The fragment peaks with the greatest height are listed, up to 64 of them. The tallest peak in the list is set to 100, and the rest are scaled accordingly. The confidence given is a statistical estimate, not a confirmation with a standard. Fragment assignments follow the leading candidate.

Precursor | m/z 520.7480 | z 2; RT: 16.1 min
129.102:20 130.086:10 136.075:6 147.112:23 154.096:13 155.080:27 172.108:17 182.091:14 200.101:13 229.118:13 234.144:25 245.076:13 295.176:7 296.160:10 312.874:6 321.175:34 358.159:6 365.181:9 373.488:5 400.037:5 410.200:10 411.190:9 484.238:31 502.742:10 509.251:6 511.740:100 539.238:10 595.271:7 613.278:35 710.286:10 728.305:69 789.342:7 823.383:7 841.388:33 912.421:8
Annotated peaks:
147.112 y1
234.144 y2
321.175 y3
484.238 y4
613.278 y5
728.305 y6
841.388 y7
912.421 y8
200.101 b2
129.102 y1-H2O
130.086 y1-NH3
595.271 y5-H2O
823.383 y7-H2O
182.091 b2-H2O
295.176 b3-H2O
296.160 b3-NH3
410.200 b4-H2O
539.238 b5-H2O
789.342 b7-H2O
172.108 a2
511.740 parent-H2O++
229.118 int(LD)
245.076 int(DE)
358.159 int(LDE)
136.075 immonium Y
Candidate peptides: {"QALDEYSSK": 0.99}
Modifications: none
Theoretical neutral mass: 1039.4822 Da
Precursor error: -0.7 ppm
Bond coverage: 8 of 8
From protein: Heat shock protein 70 (CELE_F44E5.4, G5ECU5)
Position in protein: 552-560
Protein's organism: Caenorhabditis elegans
Observed mass: 1039.481 Da

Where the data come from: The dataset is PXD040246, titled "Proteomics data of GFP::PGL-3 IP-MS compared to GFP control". The sample was sourced from Caenorhabditis elegans. Protein cleavage by trypsin. Recorded with HCD fragmentation (instrument: Orbitrap Exploris 480).